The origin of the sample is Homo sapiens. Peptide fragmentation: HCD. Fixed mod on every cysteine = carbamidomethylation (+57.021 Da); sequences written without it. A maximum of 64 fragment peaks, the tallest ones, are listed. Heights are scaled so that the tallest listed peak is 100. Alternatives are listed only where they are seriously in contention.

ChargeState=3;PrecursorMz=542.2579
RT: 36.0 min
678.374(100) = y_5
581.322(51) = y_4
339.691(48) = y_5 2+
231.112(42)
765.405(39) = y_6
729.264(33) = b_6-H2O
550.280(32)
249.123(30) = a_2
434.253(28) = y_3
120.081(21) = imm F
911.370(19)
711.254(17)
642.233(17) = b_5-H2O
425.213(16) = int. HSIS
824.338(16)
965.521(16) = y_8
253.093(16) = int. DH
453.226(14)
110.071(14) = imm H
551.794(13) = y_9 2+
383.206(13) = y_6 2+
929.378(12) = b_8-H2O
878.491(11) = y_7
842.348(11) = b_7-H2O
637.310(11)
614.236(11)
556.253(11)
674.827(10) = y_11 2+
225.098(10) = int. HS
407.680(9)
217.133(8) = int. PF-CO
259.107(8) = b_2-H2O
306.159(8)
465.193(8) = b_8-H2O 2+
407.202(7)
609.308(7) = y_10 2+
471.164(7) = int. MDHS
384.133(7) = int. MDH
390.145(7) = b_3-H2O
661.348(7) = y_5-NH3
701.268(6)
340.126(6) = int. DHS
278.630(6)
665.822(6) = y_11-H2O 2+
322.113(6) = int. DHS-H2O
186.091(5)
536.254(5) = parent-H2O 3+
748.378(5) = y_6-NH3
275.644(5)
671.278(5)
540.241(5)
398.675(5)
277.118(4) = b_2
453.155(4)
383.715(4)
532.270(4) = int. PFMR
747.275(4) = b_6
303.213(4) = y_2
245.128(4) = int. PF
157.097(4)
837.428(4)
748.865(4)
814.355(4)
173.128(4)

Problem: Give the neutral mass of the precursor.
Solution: M = (m/z − 1.00728) × 3 = 1623.752 Da.

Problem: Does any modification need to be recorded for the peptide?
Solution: None.

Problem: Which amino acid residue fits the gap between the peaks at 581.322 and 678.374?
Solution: Difference 97.052, in line with proline (P) (residue mass 97.053).

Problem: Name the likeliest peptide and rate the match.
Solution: EFMDHSISPFMRK
Match probability: 0.99

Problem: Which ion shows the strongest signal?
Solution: Peak m/z 678.374 -> y_5: the last 5 residues (PFMRK), charge 1+.

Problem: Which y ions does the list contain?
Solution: y2, y3, y4, y5, y6, y7, y8, y9, y10 and y11.

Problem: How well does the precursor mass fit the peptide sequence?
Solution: The m/z should be 542.2585 in theory, so the error is -1.2 ppm.

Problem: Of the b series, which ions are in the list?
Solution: b2 and b6.